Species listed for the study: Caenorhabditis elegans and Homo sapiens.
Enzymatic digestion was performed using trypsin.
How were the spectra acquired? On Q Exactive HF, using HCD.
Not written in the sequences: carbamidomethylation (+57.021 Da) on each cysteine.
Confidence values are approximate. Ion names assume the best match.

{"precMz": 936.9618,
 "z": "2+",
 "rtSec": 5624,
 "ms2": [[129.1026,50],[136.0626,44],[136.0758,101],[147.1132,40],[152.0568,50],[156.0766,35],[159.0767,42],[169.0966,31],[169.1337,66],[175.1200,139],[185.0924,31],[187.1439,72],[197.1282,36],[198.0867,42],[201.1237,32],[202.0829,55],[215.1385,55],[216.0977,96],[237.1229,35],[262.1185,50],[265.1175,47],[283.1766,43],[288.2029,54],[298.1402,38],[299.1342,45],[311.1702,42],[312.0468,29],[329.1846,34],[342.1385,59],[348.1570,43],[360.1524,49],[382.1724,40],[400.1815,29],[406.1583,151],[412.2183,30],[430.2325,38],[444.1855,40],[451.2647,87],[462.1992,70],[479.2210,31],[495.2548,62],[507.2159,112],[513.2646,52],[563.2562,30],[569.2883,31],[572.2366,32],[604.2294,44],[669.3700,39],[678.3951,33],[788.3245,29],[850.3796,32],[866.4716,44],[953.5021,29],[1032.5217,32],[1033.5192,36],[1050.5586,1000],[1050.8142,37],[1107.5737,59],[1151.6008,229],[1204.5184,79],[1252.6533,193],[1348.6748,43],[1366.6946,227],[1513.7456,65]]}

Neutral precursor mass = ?
1871.909 Da, which is the difference m/z − 1.00728 multiplied by 2.

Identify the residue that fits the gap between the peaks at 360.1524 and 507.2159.
Gap: 147.0635 | Match: phenylalanine (F) | Residue mass: 147.0684

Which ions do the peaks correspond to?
{"y9": 1050.5586, "y10": 1151.6008, "y12": 1366.6946, "y11": 1252.6533, "y1": 175.1200, "b5": 507.2159, "immonium Y": 136.0758, "int(NT)": 216.0977, "y3": 451.2647, "y13": 1513.7456, "b4-H2O": 342.1385, "int(SN)": 202.0829, "y2": 288.2029, "int(NF)": 262.1185, "b4": 360.1524, "b6-NH3": 604.2294, "y7": 866.4716, "y12-H2O": 1348.6748, "int(TNL-H2O)": 311.1702, "int(NT-H2O)": 198.0867, "b2": 159.0767, "y9-NH3": 1033.5192, "int(TNL)": 329.1846, "y5": 678.3951, "int(PS)": 185.0924, "a5": 479.2210, "y8": 953.5021}

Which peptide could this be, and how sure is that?
- ASSNFNTTPSSTNLYIR (99%)

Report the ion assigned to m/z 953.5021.
The identity of the m/z 953.5021 peak is y8: the last 8 residues (SSTNLYIR), charge 1+.

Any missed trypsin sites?
Zero.